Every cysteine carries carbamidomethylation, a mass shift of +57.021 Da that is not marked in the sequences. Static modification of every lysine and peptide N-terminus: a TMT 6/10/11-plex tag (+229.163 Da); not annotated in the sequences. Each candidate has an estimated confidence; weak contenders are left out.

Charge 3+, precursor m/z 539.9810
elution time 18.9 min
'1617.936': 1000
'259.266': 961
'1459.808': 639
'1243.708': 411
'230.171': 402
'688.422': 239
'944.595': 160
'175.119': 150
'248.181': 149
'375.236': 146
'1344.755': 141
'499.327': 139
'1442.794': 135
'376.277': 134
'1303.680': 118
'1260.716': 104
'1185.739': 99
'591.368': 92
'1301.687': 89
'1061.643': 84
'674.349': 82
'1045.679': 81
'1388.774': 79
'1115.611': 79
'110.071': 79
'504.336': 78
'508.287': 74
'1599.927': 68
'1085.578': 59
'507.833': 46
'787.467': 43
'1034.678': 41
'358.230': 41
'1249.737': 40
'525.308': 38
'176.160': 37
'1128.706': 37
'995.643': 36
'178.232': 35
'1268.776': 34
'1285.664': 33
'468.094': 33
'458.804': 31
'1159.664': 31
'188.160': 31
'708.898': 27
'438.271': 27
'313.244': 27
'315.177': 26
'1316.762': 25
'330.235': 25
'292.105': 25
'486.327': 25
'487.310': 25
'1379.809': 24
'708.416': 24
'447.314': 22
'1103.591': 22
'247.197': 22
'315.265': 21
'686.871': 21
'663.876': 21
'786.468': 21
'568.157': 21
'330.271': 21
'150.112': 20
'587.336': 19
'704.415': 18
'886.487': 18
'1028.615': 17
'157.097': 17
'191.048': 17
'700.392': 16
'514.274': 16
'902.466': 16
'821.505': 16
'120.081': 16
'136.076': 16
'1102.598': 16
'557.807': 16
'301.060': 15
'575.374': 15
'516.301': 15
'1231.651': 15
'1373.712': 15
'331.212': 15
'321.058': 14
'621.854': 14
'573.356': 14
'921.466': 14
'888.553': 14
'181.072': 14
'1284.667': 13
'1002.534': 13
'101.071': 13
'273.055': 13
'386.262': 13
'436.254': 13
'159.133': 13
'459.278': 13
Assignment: QTGAKPSDTVR, almost certain, 99%
Chemical formula: C63[13C]8H122N18[15N]2O22
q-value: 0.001
Species: Bacillus subtilis
Explained peaks: 101.071 -> Q immonium; 175.119 -> y1; 230.171 -> tag ion; 330.235 -> a1; 358.230 -> b1; 375.236 -> y3; 459.278 -> b2; 516.301 -> b3; 587.336 -> b4; 621.854 -> y10-H2O^2; 663.876 -> b9-H2O^2; 674.349 -> y6; 944.595 -> b5; 1159.664 -> y9; 1243.708 -> b8; 1260.716 -> y10; 1316.762 -> a9; 1344.755 -> b9; 1617.936 -> precursor

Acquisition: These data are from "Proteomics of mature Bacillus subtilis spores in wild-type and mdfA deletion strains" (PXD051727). This one is from Bacillus subtilis PY79. The digest was prepared with trypsin. The data come from Orbitrap Fusion.